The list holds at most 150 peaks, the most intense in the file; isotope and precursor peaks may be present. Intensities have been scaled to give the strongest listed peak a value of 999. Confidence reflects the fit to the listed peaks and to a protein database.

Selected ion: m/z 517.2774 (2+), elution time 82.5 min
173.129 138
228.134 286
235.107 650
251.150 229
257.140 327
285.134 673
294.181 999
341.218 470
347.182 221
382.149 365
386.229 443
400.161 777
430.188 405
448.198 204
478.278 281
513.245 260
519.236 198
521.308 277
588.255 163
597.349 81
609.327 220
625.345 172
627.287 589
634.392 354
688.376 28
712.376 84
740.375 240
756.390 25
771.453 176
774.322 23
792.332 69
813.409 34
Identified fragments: 228.134 -> internal-IN, 235.107 -> a2, 251.150 -> internal-HI, 257.140 -> internal-FH-CO, 285.134 -> internal-FH, 294.181 -> y2, 341.218 -> internal-INL, 382.149 -> b3-H2O, 386.229 -> y6²⁺, 400.161 -> b3, 478.278 -> internal-HINL, 513.245 -> b4, 521.308 -> y4, 627.287 -> b5, 634.392 -> y5, 712.376 -> a6, 740.375 -> b6, 771.453 -> y6
Likeliest peptide: DFHINLFK
Est. probability: 0.99
Alternative assignments: none
Formula: C50H72N12O12
Error: +0.9 ppm
Neutral mass: 1032.540 Da
Order taken from the database: D1-F2, F7-K8

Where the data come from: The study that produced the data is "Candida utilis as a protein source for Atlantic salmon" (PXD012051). The sample was sourced from Salmo salar. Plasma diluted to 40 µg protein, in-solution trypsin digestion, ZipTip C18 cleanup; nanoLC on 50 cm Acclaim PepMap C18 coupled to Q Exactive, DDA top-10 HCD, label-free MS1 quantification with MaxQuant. Sample conditions: material: blood plasma. Peptides were produced with trypsin as the protease. The mass spectrometer was Q Exactive.